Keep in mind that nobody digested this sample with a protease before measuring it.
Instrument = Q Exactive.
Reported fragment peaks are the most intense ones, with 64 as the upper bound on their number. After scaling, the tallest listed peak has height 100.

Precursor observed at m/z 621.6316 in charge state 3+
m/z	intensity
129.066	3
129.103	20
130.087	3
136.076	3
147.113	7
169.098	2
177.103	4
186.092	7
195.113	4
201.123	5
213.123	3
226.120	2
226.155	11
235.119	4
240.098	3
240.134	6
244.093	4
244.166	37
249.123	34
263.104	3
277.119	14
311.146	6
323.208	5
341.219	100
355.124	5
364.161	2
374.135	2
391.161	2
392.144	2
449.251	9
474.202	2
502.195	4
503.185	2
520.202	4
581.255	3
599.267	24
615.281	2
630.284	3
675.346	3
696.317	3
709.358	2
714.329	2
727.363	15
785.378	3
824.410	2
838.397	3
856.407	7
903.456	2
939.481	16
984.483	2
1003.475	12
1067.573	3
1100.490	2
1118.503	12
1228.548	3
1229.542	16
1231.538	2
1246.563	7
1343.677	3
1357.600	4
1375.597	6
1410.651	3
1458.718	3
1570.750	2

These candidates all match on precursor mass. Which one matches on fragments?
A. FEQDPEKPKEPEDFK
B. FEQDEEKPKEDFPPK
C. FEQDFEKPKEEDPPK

C, which is FEQDFEKPKEEDPPK. In terms of matched b and y ions, the counts are 5 for A, 8 for B and 10 for C.

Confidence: 99%
What each peak is: 341.219 y3 | 244.166 y2 | 249.123 a2 | 599.267 int PKEED | 129.103 y1-H2O | 939.481 y8 | 277.119 b2 | 226.155 y2-H2O | 147.113 y1 | 323.208 y3-H2O | 244.093 int QD | 520.202 b4 | 502.195 b4-H2O | 195.113 int PP | 696.317 y6-H2O | 130.087 y1-NH3 | 785.378 y13-NH3^2+ | 1067.573 y9 | 1458.718 y12 | 1343.677 y11 | 263.104 int DF | 374.135 int DFE-H2O | 392.144 int DFE | 391.161 int QDF | 824.410 y7-H2O | 714.329 y6